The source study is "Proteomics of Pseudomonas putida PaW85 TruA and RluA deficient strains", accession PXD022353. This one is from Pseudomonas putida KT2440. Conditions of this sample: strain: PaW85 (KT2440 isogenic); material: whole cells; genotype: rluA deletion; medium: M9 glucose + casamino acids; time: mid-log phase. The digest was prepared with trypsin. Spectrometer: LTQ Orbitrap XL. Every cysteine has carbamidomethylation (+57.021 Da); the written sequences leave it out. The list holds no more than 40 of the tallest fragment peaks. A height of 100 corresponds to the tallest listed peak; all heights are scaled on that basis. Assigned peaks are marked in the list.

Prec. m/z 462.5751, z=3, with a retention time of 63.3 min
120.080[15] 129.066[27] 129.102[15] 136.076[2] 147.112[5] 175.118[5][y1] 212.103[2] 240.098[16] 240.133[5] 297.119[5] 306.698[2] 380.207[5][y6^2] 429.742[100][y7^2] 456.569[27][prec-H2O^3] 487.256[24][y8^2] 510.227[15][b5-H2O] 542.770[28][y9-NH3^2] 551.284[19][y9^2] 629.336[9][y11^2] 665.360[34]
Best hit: QGVQDVREEGLR
Confidence: very strong, 99%
Alternative assignments: none
Modifications: none
Mass error: -1.7 ppm
Cleavages seen: 6 of 11
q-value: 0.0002
Stretches of unproven order: G2-V3, R7-L11